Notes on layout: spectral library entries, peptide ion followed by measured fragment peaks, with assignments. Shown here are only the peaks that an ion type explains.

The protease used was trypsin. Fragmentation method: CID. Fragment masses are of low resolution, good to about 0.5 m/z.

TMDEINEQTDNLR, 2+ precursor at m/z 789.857
  348.00(19) b3
  402.17(19) y3
  571.84(58) b5-H2O
  618.09(46) y5
  673.79(19) y11^2+
  746.00(53) y6
  747.05(16) y6 iso1
  780.36(49) prec-H2O^2+
  875.16(28) y7
  944.15(16) b8-NH3
  960.95(15) b8
  989.11(100) y8
  990.13(40) y8 iso1
  1102.31(22) y9
  1160.21(16) b10-NH3
Match confidence: secure

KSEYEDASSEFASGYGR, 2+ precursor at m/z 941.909
  539.00(25) y5
  610.12(40) y6
  751.97(60) b6
  752.99(20) b6 iso1
  757.11(42) y7
  823.08(22) b7
  886.06(23) y8
  910.09(35) b8
  932.77(43) prec-H2O^2+
  973.09(34) y9
  1060.10(50) y10
  1131.18(100) y11
  1132.17(62) y11 iso1
  1246.21(43) y12
  1538.21(23) y14
  1539.25(21) y14 iso1
Match confidence: secure